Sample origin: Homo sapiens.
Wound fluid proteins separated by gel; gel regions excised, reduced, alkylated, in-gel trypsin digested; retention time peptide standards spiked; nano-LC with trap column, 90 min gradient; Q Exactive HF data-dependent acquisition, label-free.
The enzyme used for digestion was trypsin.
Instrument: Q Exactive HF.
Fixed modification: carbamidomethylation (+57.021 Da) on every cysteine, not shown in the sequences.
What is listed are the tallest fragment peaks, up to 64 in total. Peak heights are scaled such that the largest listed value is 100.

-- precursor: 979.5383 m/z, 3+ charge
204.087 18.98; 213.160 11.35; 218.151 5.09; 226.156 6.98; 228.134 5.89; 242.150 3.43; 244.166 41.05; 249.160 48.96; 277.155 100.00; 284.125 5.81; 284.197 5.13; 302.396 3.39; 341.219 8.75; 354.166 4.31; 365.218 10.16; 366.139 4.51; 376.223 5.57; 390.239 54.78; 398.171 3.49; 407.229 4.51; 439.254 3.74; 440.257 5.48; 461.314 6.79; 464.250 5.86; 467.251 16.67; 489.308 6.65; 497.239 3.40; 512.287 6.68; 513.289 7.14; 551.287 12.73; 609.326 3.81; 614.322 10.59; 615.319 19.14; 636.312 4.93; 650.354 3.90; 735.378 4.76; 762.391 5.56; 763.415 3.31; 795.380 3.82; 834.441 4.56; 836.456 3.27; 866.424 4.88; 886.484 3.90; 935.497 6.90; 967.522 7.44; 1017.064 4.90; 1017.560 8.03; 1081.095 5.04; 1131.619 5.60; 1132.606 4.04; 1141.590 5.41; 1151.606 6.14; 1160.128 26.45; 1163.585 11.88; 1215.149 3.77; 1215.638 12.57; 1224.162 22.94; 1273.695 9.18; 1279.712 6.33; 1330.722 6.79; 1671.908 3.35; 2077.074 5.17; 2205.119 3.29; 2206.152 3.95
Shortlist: no confident match
Neutral mass: 2935.593 Da